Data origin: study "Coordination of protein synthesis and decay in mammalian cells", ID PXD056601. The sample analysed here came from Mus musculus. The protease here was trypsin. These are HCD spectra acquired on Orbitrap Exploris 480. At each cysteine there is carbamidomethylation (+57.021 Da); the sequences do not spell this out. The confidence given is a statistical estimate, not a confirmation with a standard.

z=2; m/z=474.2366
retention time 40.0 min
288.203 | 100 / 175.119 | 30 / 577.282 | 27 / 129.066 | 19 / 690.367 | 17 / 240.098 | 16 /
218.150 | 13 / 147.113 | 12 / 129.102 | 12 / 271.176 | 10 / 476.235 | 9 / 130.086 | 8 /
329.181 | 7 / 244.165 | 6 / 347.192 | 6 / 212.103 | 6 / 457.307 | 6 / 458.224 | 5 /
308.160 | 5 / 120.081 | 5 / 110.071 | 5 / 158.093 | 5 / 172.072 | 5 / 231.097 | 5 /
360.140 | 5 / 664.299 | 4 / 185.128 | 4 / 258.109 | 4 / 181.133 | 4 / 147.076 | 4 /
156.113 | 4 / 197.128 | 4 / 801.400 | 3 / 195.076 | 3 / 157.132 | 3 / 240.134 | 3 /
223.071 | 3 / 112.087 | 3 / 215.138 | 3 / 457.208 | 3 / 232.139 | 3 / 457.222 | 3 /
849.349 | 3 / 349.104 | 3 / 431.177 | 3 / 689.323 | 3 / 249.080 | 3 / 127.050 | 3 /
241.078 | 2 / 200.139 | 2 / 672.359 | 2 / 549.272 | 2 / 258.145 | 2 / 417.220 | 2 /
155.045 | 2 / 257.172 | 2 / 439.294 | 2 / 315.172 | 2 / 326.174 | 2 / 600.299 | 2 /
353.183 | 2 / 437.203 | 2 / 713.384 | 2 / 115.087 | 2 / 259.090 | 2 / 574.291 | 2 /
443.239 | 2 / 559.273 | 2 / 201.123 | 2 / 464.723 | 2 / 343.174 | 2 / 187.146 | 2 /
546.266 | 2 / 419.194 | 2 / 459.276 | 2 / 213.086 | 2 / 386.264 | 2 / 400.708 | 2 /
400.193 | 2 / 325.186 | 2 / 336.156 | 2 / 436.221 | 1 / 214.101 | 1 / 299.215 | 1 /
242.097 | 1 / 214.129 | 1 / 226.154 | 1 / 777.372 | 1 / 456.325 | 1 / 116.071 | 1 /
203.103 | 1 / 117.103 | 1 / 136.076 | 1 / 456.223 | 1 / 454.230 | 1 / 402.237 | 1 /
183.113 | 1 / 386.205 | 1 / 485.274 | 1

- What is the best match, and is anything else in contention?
  EQLTEEAK
Confidence in the match: firm

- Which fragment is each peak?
  129.102	y1-H2O
130.086	y1-NH3
147.113	y1
200.139	y2-H2O
201.123	y2-NH3
218.150	y2
240.098	b2-H2O
258.109	b2
329.181	y3-H2O
347.192	y3
353.183	b3-H2O
360.140	int(TEE)
400.708	y7-H2O++
431.177	int(TEEA)
454.230	b4-H2O
458.224	y4-H2O
476.235	y4
559.273	y5-H2O
577.282	y5
672.359	y6-H2O
690.367	y6
801.400	y7-NH3

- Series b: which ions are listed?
  b2.